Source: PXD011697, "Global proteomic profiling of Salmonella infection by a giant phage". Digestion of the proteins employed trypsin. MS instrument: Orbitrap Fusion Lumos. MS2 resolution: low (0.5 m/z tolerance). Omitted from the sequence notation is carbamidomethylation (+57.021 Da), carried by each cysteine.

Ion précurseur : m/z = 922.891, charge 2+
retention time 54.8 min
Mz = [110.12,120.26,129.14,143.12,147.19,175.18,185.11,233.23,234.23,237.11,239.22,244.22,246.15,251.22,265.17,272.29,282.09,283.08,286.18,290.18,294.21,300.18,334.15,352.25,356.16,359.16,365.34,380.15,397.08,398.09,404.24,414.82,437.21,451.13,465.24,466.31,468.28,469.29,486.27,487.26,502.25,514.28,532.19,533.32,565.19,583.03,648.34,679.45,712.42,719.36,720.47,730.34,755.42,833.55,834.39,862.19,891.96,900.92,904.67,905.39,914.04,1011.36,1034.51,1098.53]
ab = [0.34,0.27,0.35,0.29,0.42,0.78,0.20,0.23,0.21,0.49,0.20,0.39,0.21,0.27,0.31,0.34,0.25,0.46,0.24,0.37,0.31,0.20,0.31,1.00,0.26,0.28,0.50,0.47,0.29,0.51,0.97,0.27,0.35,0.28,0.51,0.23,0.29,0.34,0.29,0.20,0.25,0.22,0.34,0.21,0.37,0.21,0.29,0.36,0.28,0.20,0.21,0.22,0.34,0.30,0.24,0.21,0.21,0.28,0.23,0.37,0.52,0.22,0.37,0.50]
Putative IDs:
- [Acetyl]-QEDANFSNNAM[Oxidation]AEAFK (confidence 0.50)
Matched peaks: F immonium at 120.26 | y1-H2O at 129.14 | a1 at 143.12 | y1 at 147.19 | a2 at 272.29 | b2-H2O at 282.09 | b2-NH3 at 283.08 | y2 at 294.21 | b2 at 300.18 | y3 at 365.34 | b3-H2O at 397.08 | b3-NH3 at 398.09 | b4-H2O at 468.28 | b4-NH3 at 469.29 | b4 at 486.27 | y5 at 565.19 | y6 at 712.42 | a6 at 719.36 | b6-NH3 at 730.34 | p-H2O++ at 914.04 | y9 at 1011.36 | y10 at 1098.53